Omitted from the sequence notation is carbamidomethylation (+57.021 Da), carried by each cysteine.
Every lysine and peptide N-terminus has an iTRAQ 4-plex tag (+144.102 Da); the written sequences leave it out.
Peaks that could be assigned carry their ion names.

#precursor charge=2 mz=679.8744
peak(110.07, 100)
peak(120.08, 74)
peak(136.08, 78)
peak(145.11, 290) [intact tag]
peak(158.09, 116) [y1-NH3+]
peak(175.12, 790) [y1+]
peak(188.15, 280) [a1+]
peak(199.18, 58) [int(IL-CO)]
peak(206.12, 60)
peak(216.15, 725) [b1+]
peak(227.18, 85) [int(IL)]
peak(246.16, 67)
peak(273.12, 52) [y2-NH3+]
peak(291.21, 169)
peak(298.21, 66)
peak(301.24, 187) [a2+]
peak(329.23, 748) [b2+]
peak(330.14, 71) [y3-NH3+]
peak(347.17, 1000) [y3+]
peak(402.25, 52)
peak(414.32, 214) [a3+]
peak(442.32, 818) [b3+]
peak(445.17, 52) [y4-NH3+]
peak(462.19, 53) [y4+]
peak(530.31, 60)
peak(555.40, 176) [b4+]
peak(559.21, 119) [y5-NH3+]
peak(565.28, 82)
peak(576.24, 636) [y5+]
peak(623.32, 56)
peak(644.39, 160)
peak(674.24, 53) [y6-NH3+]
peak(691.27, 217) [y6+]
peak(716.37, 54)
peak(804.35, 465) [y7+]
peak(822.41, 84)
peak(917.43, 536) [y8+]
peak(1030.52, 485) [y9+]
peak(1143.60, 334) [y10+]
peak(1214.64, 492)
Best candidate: AILILDNDGDR (firm, 99%)
Calculated mass: 1357.7323 Da | Mass error: +1.4 ppm | Matched intensity: 84% | From protein: Coatomer subunit zeta-1 (Copz1, P61924) | Location: 15-25 | Protein's organism: Mus musculus

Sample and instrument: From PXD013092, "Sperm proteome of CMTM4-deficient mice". This one is from Mus musculus. Recorded for this sample: material: sperm; itraq mix: Cmtm4 knockout and wild type. The sample was digested using trypsin. Spectra from Q Exactive.